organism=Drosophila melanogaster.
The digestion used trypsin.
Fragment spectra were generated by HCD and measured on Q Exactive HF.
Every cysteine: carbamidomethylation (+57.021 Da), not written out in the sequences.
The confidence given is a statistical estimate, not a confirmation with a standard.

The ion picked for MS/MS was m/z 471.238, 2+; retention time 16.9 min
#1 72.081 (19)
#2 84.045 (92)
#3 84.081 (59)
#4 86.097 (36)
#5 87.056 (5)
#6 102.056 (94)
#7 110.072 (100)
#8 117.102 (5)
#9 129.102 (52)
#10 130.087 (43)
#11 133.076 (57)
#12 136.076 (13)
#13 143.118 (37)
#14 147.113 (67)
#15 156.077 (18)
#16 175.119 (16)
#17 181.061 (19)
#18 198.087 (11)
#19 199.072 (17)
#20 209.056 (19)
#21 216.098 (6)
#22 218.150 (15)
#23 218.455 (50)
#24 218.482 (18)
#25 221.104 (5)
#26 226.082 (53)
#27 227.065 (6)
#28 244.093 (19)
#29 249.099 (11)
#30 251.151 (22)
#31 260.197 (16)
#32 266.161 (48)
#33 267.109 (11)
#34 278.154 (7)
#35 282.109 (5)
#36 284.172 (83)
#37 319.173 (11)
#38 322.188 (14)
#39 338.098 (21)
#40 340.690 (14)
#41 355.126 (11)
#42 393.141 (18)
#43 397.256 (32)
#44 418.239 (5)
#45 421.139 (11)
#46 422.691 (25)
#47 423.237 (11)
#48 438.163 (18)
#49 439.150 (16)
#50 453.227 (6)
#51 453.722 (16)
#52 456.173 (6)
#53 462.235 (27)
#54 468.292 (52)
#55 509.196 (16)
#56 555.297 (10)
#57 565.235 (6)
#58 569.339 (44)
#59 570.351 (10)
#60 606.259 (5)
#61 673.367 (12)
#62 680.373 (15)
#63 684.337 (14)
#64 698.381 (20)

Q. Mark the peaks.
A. imm E-H2O = 84.045, imm K-NH3 = 84.081, imm L/I = 86.097, imm N = 87.056, a1 = 102.056, imm H = 110.072, y1-H2O = 129.102, y1-NH3 = 130.087, y1 = 147.113, a2 = 216.098, b2-H2O = 226.082, b2-NH3 = 227.065, b2 = 244.093, int(IH) = 251.151, y2-H2O = 266.161, y2 = 284.172, int(AIH) = 322.188, y6-H2O²⁺ = 340.690, b3-H2O = 355.126, y3 = 397.256, int(TAIH) = 423.237, b4-H2O = 456.173, precursor-H2O²⁺ = 462.235, y4 = 468.292, y5 = 569.339, y6-H2O = 680.373, y6 = 698.381

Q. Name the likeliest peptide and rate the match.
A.
1. ENETAIHK - 0.99

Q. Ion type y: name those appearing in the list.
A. y1, y2, y3, y4, y5 and y6.

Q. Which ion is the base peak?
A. You are looking at imm H at m/z 110.072, which corresponds to the immonium ion of histidine.